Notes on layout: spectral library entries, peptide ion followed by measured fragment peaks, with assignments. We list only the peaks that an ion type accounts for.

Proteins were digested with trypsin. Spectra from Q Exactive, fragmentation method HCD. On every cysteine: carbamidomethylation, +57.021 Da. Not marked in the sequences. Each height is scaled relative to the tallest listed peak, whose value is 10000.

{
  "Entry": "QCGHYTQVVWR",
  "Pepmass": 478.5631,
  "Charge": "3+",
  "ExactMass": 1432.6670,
  "ms2": [[101.07,4119,"a1"],[110.07,3523,"imm. H"],[136.08,8296,"imm. Y"],[158.09,1039,"y1-NH3"],[159.09,1807,"imm. W"],[167.09,1098,"int(GH-CO)"],[175.12,5298,"y1"],[195.09,2417,"int(GH)"],[230.64,769,"y3++"],[272.07,999,"b2-NH3"],[344.17,2384,"y2-NH3"],[358.15,778,"int(GHY)"],[361.20,6670,"y2"],[365.14,1885,"b6-H2O++"],[429.17,840,"b7-H2O++"],[460.27,10000,"y3"],[465.17,4141,"b4-H2O"],[466.15,3735,"b4-NH3"],[559.34,7329,"y4"],[629.21,1520,"b5-NH3"],[670.37,2759,"y5-NH3"],[687.39,2986,"y5"],[747.29,1315,"b6"],[788.44,2917,"y6"],[858.32,1840,"b7-NH3"],[951.50,1356,"y7"]]
}
Match confidence: 0.99